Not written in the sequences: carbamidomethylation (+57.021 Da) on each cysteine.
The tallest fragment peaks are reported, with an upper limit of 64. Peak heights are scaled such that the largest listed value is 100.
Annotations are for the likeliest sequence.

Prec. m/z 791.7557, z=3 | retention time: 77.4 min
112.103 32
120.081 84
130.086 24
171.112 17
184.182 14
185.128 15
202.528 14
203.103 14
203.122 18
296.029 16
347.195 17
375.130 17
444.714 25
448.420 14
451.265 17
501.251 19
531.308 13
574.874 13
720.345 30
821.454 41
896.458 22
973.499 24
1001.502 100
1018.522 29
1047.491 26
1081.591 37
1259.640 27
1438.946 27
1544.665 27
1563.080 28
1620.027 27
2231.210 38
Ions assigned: 347.195: y3 | 531.308: y5 | 1018.522: y9 | 444.714: b8²⁺ | 1001.502: b9 | 501.251: b9²⁺ | 130.086: y1-NH3 | 375.130: internal MEN | 120.081: immonium F
Candidate sequences:
1) TAREEGFPLIAAVMENIAIAEK: about even

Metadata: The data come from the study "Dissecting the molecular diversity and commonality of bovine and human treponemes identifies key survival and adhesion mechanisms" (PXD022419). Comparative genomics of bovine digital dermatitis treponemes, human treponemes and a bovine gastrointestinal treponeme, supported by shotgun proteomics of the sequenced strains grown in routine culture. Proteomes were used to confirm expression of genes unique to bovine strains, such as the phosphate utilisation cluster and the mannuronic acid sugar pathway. Conditions of this sample: organism: Treponema pedis; material: cell pellet. enzyme=trypsin. Run on Q Exactive.